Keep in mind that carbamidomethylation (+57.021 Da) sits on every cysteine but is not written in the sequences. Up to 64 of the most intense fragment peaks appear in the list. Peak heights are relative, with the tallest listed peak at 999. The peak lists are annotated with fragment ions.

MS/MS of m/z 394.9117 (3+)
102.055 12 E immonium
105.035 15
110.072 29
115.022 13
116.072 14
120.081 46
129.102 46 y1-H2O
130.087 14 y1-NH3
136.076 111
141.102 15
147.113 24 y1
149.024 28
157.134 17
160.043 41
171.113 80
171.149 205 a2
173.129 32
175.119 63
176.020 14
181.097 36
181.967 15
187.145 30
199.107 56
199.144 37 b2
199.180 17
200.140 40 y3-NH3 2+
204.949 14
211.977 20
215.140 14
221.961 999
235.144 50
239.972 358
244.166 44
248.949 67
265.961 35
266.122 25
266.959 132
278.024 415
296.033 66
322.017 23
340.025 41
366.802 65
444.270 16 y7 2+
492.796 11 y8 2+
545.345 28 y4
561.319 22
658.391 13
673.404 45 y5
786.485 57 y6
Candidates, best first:
  VVPTLQELRK: good, 90%
Theoretical neutral mass: 1181.7132 Da | Cleavages seen: 6 of 9 | Order not fixed by the main ion series: E7-R9

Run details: Proteolysis was carried out with trypsin. Acquisition instrument: Orbitrap Fusion. Charge deconvolution was applied to those fragments whose charge was readable.